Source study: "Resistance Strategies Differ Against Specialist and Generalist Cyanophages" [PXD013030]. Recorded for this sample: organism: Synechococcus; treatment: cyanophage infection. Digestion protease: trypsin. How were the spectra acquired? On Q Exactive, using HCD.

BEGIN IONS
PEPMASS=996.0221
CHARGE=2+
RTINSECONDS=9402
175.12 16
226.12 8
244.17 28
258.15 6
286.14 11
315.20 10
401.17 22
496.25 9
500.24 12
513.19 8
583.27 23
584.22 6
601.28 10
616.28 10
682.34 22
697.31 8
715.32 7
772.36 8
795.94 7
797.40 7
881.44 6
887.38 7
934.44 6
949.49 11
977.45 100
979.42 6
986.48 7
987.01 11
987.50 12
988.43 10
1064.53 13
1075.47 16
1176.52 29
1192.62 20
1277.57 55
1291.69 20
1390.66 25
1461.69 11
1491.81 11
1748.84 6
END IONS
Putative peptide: [+57.0215]-VEDVTVVKDFGTSLEAPK
Assignment confidence: medium
Other possibilities: VE[+57.0215]DVTVVKDFGTSLEAPK [very low]
Ion assignments for the leading candidate: y2 (244.17) | a2 (258.15) | b2 (286.14) | y3 (315.20) | b3 (401.17) | b4 (500.24) | b5-H2O (583.27) | b5 (601.28) | b6-H2O (682.34) | y15^2+ (795.94) | y9 (949.49) | precursor-H2O^2+ (987.01) | y10 (1064.53) | y11 (1192.62) | y12 (1291.69) | y14 (1491.81)